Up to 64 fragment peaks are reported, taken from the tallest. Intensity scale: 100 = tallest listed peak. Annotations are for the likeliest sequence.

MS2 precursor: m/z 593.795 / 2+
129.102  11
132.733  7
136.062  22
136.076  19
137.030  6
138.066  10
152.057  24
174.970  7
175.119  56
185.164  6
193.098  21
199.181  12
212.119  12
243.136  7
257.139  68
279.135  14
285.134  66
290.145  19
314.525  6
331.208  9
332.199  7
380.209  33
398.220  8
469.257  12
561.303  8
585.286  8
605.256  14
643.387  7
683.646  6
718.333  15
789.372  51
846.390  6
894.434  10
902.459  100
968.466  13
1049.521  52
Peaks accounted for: [(175.119, "y1"), (290.145, "y2"), (605.256, "y5"), (718.333, "y6"), (789.372, "y7"), (902.459, "y8"), (1049.521, "y9"), (285.134, "b2"), (398.220, "b3"), (469.257, "b4"), (380.209, "b3-H2O"), (257.139, "a2"), (585.286, "precursor-NH3(2+)"), (332.199, "int FLA")]
Peptide: HFLALGEEDR (very strong, 99%)
Molecular formula: C52H79N15O17; Taxon: Cupriavidus metallidurans

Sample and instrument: The sample comes from Cupriavidus metallidurans CH34. Recorded for this sample: medium: Tris-buffered mineral salt medium with sodium gluconate. Proteolytic enzyme: trypsin. The instrument in this experiment was Orbitrap Exploris 480; ions were fragmented by HCD.